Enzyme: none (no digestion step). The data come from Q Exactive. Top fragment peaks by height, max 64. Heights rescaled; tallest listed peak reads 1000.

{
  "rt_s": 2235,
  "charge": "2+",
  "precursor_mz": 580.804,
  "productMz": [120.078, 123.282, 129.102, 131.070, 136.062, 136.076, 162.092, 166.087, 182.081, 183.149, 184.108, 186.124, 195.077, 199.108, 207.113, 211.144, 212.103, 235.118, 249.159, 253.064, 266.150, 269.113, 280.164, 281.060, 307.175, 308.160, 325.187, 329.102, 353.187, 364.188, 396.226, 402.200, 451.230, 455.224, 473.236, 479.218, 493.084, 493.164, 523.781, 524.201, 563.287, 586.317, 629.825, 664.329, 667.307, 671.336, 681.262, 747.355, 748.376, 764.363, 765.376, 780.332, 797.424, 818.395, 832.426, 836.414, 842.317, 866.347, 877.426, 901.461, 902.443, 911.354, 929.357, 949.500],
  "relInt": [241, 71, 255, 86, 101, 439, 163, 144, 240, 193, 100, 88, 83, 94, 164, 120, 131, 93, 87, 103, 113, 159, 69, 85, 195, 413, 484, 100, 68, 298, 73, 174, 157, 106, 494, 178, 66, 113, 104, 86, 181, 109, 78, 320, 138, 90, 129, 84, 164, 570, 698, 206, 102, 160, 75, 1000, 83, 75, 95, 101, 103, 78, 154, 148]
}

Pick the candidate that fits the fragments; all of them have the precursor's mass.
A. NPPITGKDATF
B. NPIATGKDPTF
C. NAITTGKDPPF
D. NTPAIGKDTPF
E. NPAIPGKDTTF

B: NPIATGKDPTF.

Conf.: secure
Peaks accounted for:
120.078,F immonium
166.087,y1
183.149,PI-CO internal
184.108,a2
186.124,GK internal
195.077,b2-NH3
199.108,PT internal
211.144,PI internal
212.103,b2
307.175,b3-H2O
308.160,b3-NH3
325.187,b3
364.188,y3
396.226,b4
402.200,TGKD internal
479.218,y4
523.781,y10++
664.329,y6
747.355,y7-H2O
765.376,y7
797.424,b8
818.395,y8-H2O
836.414,y8
949.500,y9